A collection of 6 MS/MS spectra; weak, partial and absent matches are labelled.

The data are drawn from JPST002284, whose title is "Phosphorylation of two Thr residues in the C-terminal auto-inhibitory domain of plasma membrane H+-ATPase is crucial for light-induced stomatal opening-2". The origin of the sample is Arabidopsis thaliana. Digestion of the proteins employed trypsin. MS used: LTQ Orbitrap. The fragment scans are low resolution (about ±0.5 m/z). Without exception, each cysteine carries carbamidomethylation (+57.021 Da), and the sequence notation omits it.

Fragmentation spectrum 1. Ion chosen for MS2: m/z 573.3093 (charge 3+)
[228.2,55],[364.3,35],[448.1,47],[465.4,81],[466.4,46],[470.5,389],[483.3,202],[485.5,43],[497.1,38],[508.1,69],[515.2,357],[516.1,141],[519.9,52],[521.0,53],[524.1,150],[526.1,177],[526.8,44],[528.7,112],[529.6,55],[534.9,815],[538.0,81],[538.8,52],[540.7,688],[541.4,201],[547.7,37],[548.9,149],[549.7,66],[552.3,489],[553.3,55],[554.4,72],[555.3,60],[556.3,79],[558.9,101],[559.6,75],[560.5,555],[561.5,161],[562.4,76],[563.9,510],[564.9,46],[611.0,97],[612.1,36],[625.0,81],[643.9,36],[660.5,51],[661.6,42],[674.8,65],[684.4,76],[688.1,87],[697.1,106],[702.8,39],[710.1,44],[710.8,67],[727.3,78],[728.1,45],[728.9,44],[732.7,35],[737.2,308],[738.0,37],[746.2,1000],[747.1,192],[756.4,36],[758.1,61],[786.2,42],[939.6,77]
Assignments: y8 939.6, y9²⁺ 521.0, y13²⁺ 746.2, b2 228.2, b10²⁺ 560.5, b11²⁺ 625.0, y11-H3PO4²⁺ 611.0, y13-H3PO4²⁺ 697.1, b5-H3PO4 483.3, y4 or y8²⁺ 470.5, precursor-H3PO4³⁺ 540.7
Plausible peptides:
  VKATT[+79.9663]PTPDKEPLLK, 60%
  VKATTPT[+79.9663]PDKEPLLK, 20%
  VKAT[+79.9663]TPTPDKEPLLK, 15%
Positional isomers that this scan does not fully resolve.

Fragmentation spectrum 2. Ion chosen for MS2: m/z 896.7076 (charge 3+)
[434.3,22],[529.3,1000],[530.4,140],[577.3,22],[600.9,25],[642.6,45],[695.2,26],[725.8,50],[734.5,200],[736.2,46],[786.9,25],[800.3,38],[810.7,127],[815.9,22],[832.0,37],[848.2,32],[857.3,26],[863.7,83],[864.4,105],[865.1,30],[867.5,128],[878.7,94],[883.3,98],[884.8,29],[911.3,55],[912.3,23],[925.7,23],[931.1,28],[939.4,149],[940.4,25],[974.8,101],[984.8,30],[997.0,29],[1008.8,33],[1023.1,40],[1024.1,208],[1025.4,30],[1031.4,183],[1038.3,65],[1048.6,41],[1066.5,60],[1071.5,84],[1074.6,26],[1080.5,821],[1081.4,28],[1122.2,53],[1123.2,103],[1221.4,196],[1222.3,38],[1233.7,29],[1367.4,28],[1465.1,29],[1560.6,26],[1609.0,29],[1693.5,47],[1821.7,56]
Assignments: y4 529.3, y7 810.7, y8 867.5, y8²⁺ 434.3, y13²⁺ 734.5, y18²⁺ 1038.3, b9 1122.2, b10 1221.4, b14 1693.5, b15 1821.7, b18²⁺ 1024.1, b19²⁺ 1080.5, b10-H3PO4 1123.2, b12-H3PO4 1367.4, b13-H2O 1560.6, b17-H3PO4²⁺ 939.4, b18-H3PO4²⁺ 974.8, b19-H3PO4²⁺ 1031.4, b19-H2O²⁺ 1071.5, precursor-H3PO4³⁺ 864.4, y4+i 530.4, b10+i 1222.3
Plausible peptides:
  TDDS[+79.9663]DDS[+79.9663]LLVDELDQGPAIPWAR, 60%
  T[+79.9663]DDS[+79.9663]DDSLLVDELDQGPAIPWAR, 20%
  T[+79.9663]DDSDDS[+79.9663]LLVDELDQGPAIPWAR, 15%
Positional isomers that this scan does not fully resolve.

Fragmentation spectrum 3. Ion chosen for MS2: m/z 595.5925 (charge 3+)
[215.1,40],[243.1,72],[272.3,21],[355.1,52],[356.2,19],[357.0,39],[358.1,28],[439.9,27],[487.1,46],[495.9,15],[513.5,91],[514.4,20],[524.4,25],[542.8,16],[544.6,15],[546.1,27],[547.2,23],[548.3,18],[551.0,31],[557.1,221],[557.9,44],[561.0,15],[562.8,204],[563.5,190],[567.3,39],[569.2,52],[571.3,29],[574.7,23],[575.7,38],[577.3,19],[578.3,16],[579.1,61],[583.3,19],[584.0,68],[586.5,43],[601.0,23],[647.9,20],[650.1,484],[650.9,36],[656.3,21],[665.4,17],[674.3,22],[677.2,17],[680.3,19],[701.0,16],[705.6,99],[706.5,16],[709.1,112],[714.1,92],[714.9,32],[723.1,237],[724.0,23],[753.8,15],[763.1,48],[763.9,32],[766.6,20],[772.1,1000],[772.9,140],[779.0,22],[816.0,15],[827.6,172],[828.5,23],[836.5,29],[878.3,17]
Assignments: y4 513.5, y10²⁺ 650.1, y11²⁺ 714.1, y12²⁺ 772.1, b2 243.1, b4 487.1, y12-H3PO4²⁺ 723.1, y13-H2O²⁺ 827.6, a2 215.1, y11-H2O²⁺ or y11-NH3²⁺ 705.6, y4+i 514.4
Plausible peptides:
  IEDEPRS[+79.9663]PTS[+79.9663]PQLR, 90%
  IEDEPRSPT[+79.9663]S[+79.9663]PQLR, 5%
Positional isomers that this scan does not fully resolve.

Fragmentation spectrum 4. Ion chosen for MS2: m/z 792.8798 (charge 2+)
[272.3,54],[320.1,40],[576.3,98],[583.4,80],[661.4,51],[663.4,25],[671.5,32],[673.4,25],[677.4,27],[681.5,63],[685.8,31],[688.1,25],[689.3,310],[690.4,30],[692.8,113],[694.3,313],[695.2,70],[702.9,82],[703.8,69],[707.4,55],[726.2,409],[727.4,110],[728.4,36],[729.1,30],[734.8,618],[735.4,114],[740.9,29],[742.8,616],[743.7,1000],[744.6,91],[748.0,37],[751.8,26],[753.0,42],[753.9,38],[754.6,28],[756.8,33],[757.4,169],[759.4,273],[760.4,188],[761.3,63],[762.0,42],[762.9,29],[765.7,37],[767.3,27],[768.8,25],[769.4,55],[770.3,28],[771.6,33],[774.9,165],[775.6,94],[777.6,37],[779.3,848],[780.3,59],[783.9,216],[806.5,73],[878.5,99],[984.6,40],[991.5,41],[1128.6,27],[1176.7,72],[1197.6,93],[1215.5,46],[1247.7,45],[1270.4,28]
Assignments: y2 272.3, y5 583.4, y7 779.3, y8 878.5, y9 991.5, y11 1176.7, y12 1247.7, y13²⁺ 692.8, b7 707.4, b8 806.5, y7-H3PO4 681.5, b3-H2O 320.1, b6-H2O 576.3, b7-H2O 689.3, b10-H2O 984.6, b12-H2O 1128.6, b13-H3PO4 1215.5, precursor-H3PO4²⁺ 743.7, precursor-H2O²⁺ 783.9, y7+i 780.3
Plausible peptides:
  EAHAGQLVPVGSS[+79.9663]PR, 80%
  EAHAGQLVPVGS[+79.9663]SPR, 15%
Positional isomers that this scan does not fully resolve.

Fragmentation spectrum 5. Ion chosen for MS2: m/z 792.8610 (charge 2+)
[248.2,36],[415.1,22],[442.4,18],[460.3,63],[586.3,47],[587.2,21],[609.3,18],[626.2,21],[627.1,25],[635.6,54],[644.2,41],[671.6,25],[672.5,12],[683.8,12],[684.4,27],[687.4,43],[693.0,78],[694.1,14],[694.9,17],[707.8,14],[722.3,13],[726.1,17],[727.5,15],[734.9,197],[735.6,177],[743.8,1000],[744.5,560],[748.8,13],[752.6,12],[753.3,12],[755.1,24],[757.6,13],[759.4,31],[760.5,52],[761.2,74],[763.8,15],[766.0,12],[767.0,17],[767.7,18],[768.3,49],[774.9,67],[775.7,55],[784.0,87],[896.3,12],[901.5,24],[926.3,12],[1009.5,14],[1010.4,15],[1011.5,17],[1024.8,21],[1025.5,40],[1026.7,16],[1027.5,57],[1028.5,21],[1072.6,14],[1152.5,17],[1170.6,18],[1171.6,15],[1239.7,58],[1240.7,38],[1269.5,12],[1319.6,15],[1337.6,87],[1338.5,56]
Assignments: y2 248.2, y4 460.3, y5 627.1, y11²⁺ 635.6, y12²⁺ 693.0, b4 415.1, b6 671.6, b8 901.5, b12 1337.6, y6-H3PO4 586.3, y7-H3PO4 687.4, y7-NH3 768.3, y9-NH3 1025.5, y10-H3PO4 1072.6, y11-H3PO4 1171.6, b10-H3PO4 1027.5, b12-H3PO4 1239.7, precursor-H3PO4²⁺ 743.8, precursor-H2O²⁺ 784.0, y6-H3PO4+i 587.2, b6+i 672.5, b10-H3PO4+i 1028.5, b12-H3PO4+i 1240.7, b12+i 1338.5
Plausible peptides:
  TVDVKQETGS[+79.9663]PDTK, 99%

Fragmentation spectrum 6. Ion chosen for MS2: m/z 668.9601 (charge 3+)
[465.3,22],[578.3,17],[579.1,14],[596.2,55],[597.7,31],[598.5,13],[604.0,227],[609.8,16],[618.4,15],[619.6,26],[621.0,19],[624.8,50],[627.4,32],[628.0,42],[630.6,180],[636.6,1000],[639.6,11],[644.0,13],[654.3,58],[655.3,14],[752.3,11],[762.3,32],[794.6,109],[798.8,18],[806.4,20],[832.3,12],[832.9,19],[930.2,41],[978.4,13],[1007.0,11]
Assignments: y5 630.6, y10²⁺ 627.4, b15²⁺ 930.2, y8-H3PO4²⁺ 465.3, b6-H3PO4 654.3, precursor-H3PO4³⁺ 636.6, b6-H3PO4+i 655.3
Plausible peptides:
  LGREES[+79.9663]PETES[+79.9663]NKIQK, 65%
  LGREES[+79.9663]PET[+79.9663]ESNKIQK, 25%
Positional isomers that this scan does not fully resolve.